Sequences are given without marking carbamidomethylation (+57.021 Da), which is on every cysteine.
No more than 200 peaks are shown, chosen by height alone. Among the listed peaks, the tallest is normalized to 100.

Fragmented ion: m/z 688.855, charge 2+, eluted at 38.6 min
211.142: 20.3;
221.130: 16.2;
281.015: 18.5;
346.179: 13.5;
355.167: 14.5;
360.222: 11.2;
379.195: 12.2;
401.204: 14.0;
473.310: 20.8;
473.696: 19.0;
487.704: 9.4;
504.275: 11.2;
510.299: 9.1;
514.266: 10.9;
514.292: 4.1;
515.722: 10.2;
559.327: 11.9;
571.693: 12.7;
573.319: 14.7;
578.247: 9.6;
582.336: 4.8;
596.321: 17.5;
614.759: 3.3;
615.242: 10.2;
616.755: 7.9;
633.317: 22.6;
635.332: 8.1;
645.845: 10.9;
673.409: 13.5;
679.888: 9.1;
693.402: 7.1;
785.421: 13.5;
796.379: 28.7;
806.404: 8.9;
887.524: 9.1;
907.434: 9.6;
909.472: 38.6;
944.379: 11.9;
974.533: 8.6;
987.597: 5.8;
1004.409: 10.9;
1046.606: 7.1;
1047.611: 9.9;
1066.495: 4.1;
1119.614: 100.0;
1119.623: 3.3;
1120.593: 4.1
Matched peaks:
b4 355.167
y4 504.275
y5 633.317
y6 796.379
y7 909.472
y9 1119.614
Best hit: ADAPLLYETDLR
Match probability: 0.99
PTMs: none | Calculated mass: 1375.6983 Da | Intensity explained: 33% | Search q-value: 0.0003 | Protein match: histidine kinase (CCNA_01846, A0A0H3C988) | Residues: 320-331 | Taxon: Caulobacter vibrioides | Residues whose order the peaks leave open: A1-A3, T9-R12

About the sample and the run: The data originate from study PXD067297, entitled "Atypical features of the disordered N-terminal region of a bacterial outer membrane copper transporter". The sample is from Caulobacter vibrioides NA1000. The sample: strain: NA1000; medium: PYE. Protease for the digest: trypsin. Data acquired on timsTOF Pro.